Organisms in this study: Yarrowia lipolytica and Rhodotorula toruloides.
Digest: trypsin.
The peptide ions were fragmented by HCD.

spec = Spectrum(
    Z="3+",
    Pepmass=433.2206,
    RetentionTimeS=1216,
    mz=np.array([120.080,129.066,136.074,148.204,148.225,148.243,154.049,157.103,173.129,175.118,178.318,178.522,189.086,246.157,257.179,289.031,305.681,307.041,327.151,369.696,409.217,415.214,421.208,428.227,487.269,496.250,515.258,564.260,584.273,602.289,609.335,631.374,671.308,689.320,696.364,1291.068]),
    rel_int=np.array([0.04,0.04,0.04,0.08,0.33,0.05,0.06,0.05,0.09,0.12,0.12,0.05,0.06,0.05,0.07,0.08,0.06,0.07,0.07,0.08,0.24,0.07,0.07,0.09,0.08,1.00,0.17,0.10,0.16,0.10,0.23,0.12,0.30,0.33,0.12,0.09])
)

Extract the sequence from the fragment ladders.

The precursor ion at m/z 433.2206 carries charge 3+, so its neutral mass is 1296.640 Da.

From the C-terminus, the y series, with water plus one proton (19.018) as its origin:
y1 175.118: +156.100 = R
y2 246.157: +71.039 = A
y3 409.217: +163.060 = Y
y4 496.250: +87.033 = S
y5 609.335: +113.085 = L/I
y6 696.364: +87.029 = S
MH+ exceeds the last y ion by 601.28, corresponding to residues left unassigned

Here is the b series, read from the N-terminus and starting from a proton (1.007):
b ion 428.227: +427.220 = residues left unassigned
b ion 515.258: +87.031 = S
b ion 602.289: +87.031 = S
b ion 689.320: +87.031 = S

Together the steps give {427.220}SSSLSYAR, with each open stretch written as its mass. Leu and Ile weigh the same, so both are written L.

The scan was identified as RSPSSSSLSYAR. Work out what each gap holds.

Gap 427.220 -> RSPS (427.218)
The whole peptide comes to 1296.642 Da, against 1296.640 measured.

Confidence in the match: secure
Peak identities:
| m/z | ion |
|---|---|
| 175.118 | y1 |
| 246.157 | y2 |
| 409.217 | y3 |
| 496.250 | y4 |
| 609.335 | y5 |
| 696.364 | y6 |
| 428.227 | b4 |
| 515.258 | b5 |
| 602.289 | b6 |
| 689.320 | b7 |
| 584.273 | b6-H2O |
| 671.308 | b7-H2O |
| 136.074 | immonium Y |